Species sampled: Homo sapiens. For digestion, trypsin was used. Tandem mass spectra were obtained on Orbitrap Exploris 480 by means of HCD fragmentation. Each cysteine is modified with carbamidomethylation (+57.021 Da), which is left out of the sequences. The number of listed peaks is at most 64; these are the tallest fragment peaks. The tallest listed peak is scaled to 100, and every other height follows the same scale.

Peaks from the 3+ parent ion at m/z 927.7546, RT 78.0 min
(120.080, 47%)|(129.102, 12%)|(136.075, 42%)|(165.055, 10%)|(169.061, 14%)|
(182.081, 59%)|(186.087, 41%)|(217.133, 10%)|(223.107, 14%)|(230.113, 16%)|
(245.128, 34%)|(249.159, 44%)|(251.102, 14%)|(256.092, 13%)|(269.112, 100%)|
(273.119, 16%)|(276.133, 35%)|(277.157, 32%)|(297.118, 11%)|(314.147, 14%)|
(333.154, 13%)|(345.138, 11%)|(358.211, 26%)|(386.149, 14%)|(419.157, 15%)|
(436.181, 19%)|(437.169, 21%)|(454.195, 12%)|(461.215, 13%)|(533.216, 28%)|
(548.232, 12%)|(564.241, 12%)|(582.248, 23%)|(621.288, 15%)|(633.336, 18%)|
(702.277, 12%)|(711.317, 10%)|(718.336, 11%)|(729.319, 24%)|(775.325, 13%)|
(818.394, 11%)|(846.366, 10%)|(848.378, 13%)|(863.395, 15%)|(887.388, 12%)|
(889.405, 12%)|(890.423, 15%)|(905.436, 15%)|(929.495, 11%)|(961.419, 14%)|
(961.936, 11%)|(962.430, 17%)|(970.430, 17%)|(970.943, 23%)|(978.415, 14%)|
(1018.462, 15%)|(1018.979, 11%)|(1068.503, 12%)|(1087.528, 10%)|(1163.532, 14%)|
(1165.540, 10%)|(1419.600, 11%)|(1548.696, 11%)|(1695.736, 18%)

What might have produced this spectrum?
1. LYTQDGNADGKPCQFPFIFQGQSY 99%

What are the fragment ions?
120.080 immonium F, 136.075 immonium Y, 182.081 y1, 186.087 internal-NA, 217.133 internal-FP-CO, 230.113 internal-TQ, 245.128 internal-FP, 249.159 a2, 251.102 y2-H2O, 269.112 y2, 273.119 internal-GQS, 276.133 internal-QF, 277.157 b2, 314.147 internal-QGQ, 333.154 internal-FQG, 345.138 internal-TQD, 358.211 internal-PFI, 386.149 internal-PCQ, 436.181 y4-H2O, 437.169 y4-NH3, 454.195 y4, 461.215 internal-FQGQ, 533.216 internal-PCQF, 564.241 y5-H2O, 582.248 y5, 621.288 b5, 633.336 internal-PFIFQ, 711.317 y6-H2O, 729.319 y6, 775.325 b7-NH3, 846.366 b8-NH3, 848.378 b15++, 863.395 b8, 961.419 b17-H2O++, 961.936 b17-NH3++, 962.430 b17-NH3++ isotope, 970.430 b17++, 978.415 b9, 1018.462 b18-NH3++, 1068.503 y9-H2O, 1163.532 b11, 1548.696 b14, 1695.736 b15